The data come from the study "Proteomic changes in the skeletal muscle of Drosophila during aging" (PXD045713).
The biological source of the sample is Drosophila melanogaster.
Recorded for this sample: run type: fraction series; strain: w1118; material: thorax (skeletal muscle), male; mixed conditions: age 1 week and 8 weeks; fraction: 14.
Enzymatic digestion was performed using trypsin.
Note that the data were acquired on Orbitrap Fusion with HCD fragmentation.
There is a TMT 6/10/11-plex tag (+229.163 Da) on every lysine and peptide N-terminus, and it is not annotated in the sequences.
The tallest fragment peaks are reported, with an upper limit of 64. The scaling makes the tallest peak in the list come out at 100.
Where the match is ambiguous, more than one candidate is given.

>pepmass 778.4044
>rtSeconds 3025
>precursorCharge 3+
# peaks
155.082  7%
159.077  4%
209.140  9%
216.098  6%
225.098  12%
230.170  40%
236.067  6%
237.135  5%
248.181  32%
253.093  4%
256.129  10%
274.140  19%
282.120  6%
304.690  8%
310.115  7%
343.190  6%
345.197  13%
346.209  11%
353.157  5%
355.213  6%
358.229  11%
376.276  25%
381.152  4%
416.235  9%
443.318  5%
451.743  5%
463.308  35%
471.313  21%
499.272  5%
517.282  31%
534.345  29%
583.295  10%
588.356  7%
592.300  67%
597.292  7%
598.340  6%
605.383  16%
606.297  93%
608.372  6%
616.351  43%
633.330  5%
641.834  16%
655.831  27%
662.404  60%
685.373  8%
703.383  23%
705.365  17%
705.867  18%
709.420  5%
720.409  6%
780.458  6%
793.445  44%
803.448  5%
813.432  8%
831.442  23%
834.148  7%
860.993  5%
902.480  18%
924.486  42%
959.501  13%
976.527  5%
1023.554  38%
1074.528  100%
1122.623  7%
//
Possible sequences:
1) DATVSQAGDHVVMMGAASK (prob. 99%)
Modifications: only the fixed ones; Error: -0.3 ppm; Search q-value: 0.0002; Observed mass: 2332.191 Da; Residues whose order the peaks leave open: none
Peak identities:
mz,ion
159.077,AS internal
209.140,HV-CO internal
216.098,SQ internal
225.098,DH-CO internal
230.170,intact tag
237.135,HV internal
253.093,DH internal
310.115,GDH internal
345.197,b1
376.276,y1
381.152,AGDH internal
416.235,b2
463.308,y2
499.272,b3-H2O
517.282,b3
534.345,y3
588.356,y4-NH3
597.292,b10-H2O++
598.340,b4-H2O
605.383,y4
606.297,b10++
616.351,b4
655.831,b11++
662.404,y5
685.373,b5-H2O
703.383,b5
705.365,b12++
705.867,b12++ iso1
793.445,y6
803.448,a6
813.432,b6-H2O
831.442,b6
902.480,b7
924.486,y7
959.501,b8
1023.554,y8
1074.528,b9
1122.623,y9